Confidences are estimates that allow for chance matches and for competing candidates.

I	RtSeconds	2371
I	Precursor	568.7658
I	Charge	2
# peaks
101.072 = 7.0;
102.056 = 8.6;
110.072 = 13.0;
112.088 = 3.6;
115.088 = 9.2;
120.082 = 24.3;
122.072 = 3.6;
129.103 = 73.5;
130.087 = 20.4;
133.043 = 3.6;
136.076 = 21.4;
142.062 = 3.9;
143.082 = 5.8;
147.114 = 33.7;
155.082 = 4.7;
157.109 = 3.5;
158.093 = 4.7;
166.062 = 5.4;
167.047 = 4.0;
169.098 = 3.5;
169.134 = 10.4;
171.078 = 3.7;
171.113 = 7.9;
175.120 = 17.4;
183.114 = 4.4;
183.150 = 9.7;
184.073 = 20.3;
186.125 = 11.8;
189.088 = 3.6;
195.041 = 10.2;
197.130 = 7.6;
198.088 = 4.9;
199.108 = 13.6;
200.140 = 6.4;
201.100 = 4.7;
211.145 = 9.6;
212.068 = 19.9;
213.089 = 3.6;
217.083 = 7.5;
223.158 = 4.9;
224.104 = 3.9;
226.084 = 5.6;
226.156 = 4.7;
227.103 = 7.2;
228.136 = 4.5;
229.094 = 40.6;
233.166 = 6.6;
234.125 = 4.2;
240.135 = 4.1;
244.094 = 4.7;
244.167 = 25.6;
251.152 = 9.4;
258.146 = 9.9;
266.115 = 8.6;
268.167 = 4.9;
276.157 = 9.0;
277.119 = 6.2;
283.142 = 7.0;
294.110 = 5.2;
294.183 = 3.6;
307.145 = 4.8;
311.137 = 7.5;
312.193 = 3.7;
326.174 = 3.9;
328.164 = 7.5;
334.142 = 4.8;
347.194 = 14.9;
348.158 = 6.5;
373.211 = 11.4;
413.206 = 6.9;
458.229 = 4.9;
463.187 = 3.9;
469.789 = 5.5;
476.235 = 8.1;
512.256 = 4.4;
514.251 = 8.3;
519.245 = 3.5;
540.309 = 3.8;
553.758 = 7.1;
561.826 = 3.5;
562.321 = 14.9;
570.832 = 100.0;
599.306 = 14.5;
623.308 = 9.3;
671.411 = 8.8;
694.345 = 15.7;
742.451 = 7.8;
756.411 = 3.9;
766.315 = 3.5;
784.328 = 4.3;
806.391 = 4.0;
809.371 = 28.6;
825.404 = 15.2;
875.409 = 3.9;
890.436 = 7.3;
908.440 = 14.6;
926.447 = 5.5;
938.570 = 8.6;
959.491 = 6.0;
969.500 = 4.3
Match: NNVDAFEAEK, probability 0.99
Modified residues: none
Formula: C48H73N13O19
Calculated mass: 1135.5146 Da
Error: +2.2 ppm
Share of listed intensity explained: 37%
Backbone bonds with an ion: 8 of 9
Protein: Glycerol-3-phosphate dehydrogenase [NAD(+)] 2 (GPD2, Q59W33)
Position in protein: 305-314
Order not shown by the fragments: none
Assignments: 147.11 -> y1 +K; 276.16 -> y2 +E; 347.19 -> y3 +A; 476.24 -> y4 +E; 623.31 -> y5 +F; 694.35 -> y6 +A; 809.37 -> y7 +D; 908.44 -> y8 +V; 229.09 -> b2 +NN; 328.16 -> b3 +V; 129.10 -> y1-H2O; 130.09 -> y1-NH3; 258.15 -> y2-H2O; 458.23 -> y4-H2O; 890.44 -> y8-H2O; 212.07 -> b2-NH3; 311.14 -> b3-NH3; 201.10 -> a2; 334.14 -> internal DAF; 348.16 -> internal AFE; 463.19 -> internal DAFE; 102.06 -> imm(E); 120.08 -> imm(F)

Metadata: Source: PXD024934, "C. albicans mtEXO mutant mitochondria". Species sampled: Candida albicans. Experimental condition: material: isolated mitochondria; extract: FASP trypsin digest. Digestion was done with trypsin. These are HCD spectra acquired on LTQ Orbitrap Elite.